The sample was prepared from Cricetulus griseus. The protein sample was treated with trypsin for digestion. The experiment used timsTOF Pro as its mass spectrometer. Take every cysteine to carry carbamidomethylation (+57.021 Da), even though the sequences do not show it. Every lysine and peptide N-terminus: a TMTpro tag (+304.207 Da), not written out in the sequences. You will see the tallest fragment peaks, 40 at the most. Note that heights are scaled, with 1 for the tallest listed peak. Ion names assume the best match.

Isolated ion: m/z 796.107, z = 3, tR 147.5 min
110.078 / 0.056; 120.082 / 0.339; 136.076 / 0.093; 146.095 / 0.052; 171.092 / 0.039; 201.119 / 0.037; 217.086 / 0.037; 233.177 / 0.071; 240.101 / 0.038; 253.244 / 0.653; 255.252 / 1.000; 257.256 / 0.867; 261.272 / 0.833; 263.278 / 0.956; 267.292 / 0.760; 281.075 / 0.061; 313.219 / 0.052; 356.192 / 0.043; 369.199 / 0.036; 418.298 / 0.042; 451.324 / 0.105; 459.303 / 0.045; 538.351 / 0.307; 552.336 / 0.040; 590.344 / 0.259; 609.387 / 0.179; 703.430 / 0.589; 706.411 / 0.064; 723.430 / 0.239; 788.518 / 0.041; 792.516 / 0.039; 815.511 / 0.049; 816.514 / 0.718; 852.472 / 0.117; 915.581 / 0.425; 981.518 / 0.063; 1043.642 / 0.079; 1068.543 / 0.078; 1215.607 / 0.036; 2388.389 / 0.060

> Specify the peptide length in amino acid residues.
Residue count: 16.

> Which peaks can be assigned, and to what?
* 120.082 = imm. F
* 356.192 = int(VQQ)
* 418.298 = b1
* 451.324 = y1
* 538.351 = y2
* 590.344 = b3
* 609.387 = y3
* 703.430 = b4
* 706.411 = y4-NH3
* 723.430 = y4
* 788.518 = a5
* 816.514 = b5
* 852.472 = y5
* 915.581 = b6
* 981.518 = y6
* 1043.642 = b7
* 1068.543 = y7
* 1215.607 = y8

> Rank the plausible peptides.
IGDILVQQFSEENASK, 99%

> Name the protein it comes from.
Rho guanine nucleotide exchange factor 28 (Arhgef28, A0A9J7J9W3), residues 945 to 960; number of other genes with the same peptide: 2.

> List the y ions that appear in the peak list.
y1, y2, y3, y4, y5, y6, y7 and y8.